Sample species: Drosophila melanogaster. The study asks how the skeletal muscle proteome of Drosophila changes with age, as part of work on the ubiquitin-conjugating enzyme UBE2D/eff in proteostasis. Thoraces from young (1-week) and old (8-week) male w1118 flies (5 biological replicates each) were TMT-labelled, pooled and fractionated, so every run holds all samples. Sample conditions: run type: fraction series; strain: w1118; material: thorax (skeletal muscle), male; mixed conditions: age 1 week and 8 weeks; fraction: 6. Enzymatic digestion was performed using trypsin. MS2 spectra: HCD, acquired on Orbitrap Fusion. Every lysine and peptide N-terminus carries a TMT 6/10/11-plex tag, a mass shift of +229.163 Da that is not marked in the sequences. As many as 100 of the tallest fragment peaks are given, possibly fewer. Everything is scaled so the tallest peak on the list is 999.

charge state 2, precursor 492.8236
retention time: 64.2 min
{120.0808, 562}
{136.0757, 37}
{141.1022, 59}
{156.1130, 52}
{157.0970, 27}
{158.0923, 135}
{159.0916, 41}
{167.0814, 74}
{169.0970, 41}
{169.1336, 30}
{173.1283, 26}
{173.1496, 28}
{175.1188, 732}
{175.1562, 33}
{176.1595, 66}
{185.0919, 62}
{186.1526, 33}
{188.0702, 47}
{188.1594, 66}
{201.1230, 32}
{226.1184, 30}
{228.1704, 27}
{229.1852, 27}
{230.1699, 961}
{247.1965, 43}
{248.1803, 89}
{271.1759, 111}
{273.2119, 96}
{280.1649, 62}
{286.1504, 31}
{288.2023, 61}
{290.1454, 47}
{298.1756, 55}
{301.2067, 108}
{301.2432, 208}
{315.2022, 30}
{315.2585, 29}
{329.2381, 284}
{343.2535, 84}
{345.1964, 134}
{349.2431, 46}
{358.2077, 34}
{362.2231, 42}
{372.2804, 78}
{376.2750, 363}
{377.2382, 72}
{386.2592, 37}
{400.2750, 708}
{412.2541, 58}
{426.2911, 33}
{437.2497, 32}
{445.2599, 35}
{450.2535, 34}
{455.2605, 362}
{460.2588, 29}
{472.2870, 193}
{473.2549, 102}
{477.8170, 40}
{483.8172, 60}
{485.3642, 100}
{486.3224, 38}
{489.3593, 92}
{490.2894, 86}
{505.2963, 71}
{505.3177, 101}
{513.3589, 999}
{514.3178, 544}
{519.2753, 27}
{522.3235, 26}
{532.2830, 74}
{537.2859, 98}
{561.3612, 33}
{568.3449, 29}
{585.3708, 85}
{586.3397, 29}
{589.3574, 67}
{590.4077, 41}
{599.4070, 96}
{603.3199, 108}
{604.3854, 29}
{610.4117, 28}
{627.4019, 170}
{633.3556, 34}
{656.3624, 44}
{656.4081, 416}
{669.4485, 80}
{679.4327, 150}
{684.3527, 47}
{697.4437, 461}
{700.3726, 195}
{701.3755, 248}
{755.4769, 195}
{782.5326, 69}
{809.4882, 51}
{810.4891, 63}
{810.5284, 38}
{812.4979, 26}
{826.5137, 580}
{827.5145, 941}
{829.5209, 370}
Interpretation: VALPSLR (very high, 98%)
Chemical formula: C42[13C]4H82N11[15N]O11 | Share of listed intensity explained: 46% | Bonds covered: 6 of 6 | Observed mass: 983.633 Da | Order not fixed by the main ion series: none
Fragment assignments:
| m/z | ion |
|---|---|
| 513.3589 | b3+ |
| 230.1699 | cleaved tag |
| 175.1188 | y1+ |
| 400.2750 | b2+ |
| 697.4437 | b5+ |
| 656.4081 | y6+ |
| 455.2605 | y4-NH3+ |
| 329.2381 | b1+ |
| 301.2432 | a1+ |
| 472.2870 | y4+ |
| 679.4327 | b5-H2O+ |
| 158.0923 | y1-NH3+ |
| 271.1759 | y2-NH3+ |
| 485.3642 | a3+ |
| 585.3708 | y5+ |
| 669.4485 | a5+ |
| 372.2804 | a2+ |
| 782.5326 | a6+ |
| 280.1649 | int(LPS-H2O) |
| 288.2023 | y2+ |
| 483.8172 | precursor-H2O++ |
| 298.1756 | int(LPS) |
| 810.5284 | b6+ |
| 358.2077 | y3-NH3+ |
| 568.3449 | y5-NH3+ |
| 610.4117 | b4+ |